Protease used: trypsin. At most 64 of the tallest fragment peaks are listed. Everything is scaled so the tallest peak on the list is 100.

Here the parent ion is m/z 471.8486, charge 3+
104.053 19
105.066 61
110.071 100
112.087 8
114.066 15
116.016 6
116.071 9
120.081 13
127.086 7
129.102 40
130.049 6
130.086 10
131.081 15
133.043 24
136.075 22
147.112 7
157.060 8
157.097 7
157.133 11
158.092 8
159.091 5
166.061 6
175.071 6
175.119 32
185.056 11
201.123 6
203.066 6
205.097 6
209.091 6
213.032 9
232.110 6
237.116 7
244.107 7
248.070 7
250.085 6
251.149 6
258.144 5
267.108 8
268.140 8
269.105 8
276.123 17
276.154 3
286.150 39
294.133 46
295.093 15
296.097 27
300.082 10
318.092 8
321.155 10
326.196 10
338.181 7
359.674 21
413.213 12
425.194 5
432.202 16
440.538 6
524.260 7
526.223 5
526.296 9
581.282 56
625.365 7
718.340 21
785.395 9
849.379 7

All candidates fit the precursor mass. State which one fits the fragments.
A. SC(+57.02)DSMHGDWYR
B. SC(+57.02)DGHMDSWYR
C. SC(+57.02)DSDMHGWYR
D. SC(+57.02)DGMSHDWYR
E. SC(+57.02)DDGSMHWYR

C, that is, SC(+57.02)DSDMHGWYR.

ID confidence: 99%
Peaks accounted for:
110.071,Imm-H
581.282,y4
175.119,y1
133.043,Imm-C(cam)
136.075,Imm-Y
718.340,y5
359.674,y5 2+
104.053,Imm-M
321.155,y2-NH3
300.082,int(DSD-H2O)
318.092,int(DSD)
158.092,y1-NH3
112.087,Imm-R-NH3
248.070,b2
338.181,y2
524.260,y3
849.379,y6
425.194,y6 2+
159.091,Imm-W
526.223,y8 2+